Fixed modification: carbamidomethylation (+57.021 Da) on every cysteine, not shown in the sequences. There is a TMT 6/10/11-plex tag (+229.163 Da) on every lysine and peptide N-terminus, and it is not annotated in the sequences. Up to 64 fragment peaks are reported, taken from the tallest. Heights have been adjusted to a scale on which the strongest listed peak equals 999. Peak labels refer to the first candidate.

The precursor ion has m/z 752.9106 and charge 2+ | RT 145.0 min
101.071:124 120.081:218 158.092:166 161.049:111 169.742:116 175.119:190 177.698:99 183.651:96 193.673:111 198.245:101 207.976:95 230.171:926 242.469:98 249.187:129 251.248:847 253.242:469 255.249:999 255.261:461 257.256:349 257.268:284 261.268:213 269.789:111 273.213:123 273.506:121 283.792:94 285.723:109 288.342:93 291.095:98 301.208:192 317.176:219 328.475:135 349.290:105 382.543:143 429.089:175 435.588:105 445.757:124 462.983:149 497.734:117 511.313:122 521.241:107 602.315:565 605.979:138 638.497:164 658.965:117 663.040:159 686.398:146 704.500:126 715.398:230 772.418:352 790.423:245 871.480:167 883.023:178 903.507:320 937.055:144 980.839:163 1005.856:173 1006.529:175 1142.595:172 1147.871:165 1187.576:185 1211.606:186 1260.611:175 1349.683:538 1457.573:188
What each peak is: 230.17 [tag ion], 602.32 [b3], 772.42 [b5], 903.51 [y8], 790.42 [y7], 715.40 [b4], 301.21 [b1], 175.12 [y1], 1187.58 [y10-17], 871.48 [b6], 158.09 [y1-17], 101.07 [immonium Q], 273.21 [a1]
What it could be:
1. AWDIGVLSMQR (very strong, 99%)
Error: -0.3 ppm | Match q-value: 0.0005 | Protein: peptidylprolyl isomerase (A0A3Q2CRC5) | Location: 89-99 | Taxon: Cyprinodon variegatus | Measured neutral mass: 1503.807 Da | Order taken from the database: W2-D3, L7-Q10

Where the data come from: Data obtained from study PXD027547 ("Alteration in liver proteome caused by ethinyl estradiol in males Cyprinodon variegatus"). Organism of origin: Cyprinodon variegatus. Conditions of this sample: run type: fraction series; material: liver; sex: male; TMT mix: 5 ethinyl estradiol 100 ng/L pools and 5 solvent control (DMSO) pools; time: 7 days exposure. Digest: trypsin. Tandem mass spectra were obtained on LTQ Orbitrap Elite.